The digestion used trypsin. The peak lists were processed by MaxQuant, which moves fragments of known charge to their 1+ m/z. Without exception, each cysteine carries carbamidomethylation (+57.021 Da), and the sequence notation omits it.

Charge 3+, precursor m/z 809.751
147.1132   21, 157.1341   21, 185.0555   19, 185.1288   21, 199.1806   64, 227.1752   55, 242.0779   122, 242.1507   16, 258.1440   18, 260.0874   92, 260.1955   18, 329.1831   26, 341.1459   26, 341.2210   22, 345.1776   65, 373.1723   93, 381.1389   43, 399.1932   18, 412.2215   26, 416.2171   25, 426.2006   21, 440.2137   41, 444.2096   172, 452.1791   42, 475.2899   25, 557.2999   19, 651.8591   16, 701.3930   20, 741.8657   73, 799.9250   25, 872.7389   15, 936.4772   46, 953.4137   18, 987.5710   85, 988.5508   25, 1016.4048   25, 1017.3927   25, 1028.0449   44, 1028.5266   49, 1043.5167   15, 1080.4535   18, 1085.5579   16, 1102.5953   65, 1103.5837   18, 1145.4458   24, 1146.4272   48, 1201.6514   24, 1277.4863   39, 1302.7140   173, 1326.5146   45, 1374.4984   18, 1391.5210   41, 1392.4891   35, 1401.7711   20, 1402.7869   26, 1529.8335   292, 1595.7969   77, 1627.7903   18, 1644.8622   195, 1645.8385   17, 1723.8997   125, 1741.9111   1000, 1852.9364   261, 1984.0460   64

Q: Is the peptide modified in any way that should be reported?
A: Yes. Modification entry: deamidation on N9.

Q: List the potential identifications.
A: DSGLAIEPN[Deamidated]GAVTVDNRLETNIK
Probability: 0.98

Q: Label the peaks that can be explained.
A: 147.1132 is y1, 157.1341 is internal-LA-CO, 185.0555 is b2-H2O, 185.1288 is internal-LA, 242.0779 is b3-H2O, 242.1507 is internal-GLA, 258.1440 is internal-SGL, 260.0874 is b3, 260.1955 is y2, 329.1831 is internal-TNI, 341.1459 is internal-PN[Deamidated]GA, 345.1776 is a4, 373.1723 is b4, 416.2171 is a5, 426.2006 is b5-H2O, 440.2137 is internal-PN[Deamidated]GAV, 444.2096 is b5, 475.2899 is y4, 557.2999 is b6, 651.8591 is y11^2+, 701.3930 is y12^2+, 987.5710 is y8, 1028.0449 is y19^2+, 1085.5579 is y9-NH3, 1102.5953 is y9, 1201.6514 is y10, 1302.7140 is y11, 1401.7711 is y12, 1529.8335 is y14, 1644.8622 is y15, 1723.8997 is y16-H2O, 1741.9111 is y16, 1852.9364 is y17-H2O, 1984.0460 is y18

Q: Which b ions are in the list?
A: b3, b4, b5 and b6.

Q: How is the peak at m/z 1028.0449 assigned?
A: Identity of m/z 1028.0449: y19^2+ - the last 19 residues (AIEPNGAVTVDNRLETNIK), charge 2+.